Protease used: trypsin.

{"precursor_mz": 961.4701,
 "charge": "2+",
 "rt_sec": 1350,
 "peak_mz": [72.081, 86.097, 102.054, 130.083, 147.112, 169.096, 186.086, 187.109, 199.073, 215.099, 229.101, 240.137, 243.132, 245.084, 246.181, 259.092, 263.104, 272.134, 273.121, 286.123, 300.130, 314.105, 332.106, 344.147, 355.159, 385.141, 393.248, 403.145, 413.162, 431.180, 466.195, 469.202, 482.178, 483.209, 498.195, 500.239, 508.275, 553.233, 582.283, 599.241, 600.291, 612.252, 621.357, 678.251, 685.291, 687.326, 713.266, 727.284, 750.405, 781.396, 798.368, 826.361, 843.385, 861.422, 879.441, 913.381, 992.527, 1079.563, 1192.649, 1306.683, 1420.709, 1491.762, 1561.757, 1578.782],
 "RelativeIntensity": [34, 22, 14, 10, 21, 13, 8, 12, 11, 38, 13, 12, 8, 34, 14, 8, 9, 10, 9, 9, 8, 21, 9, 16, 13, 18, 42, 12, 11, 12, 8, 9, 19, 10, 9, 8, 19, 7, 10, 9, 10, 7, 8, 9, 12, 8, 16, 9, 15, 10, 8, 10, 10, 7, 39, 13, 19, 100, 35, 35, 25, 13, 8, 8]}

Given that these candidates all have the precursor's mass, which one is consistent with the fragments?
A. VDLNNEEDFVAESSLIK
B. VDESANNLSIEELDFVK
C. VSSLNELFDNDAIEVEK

Answer: B
Totals of matched b and y ions: 3 for A, 18 for B and 2 for C.

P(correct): 99%
Ion assignments: 1079.563: y(9); 393.248: y(3); 879.441: y(7); 215.099: b(2); 1192.649: y(10); 1306.683: y(11); 72.081: imm. V; 1420.709: y(12); 86.097: imm. L/I; 147.112: y(1); 508.275: y(4); 992.527: y(8); 344.147: b(3); 713.266: b(7)-NH3; 750.405: y(6); 246.181: y(2); 102.054: imm. E; 913.381: b(9)-NH3; 1491.762: y(13); 431.180: b(4); 403.145: internal-DESA; 187.109: a(2); 413.162: b(4)-H2O; 130.083: y(1)-NH3; 826.361: b(8)-NH3; 843.385: b(8); 781.396: y(14)-NH3++; 263.104: internal-DF; 332.106: internal-DES; 273.121: internal-SAN; 621.357: y(5); 186.086: internal-AN; 259.092: internal-EE; 243.132: internal-IE; 300.130: internal-ANN; 1578.782: y(14); 1561.757: y(14)-NH3; 861.422: y(7)-H2O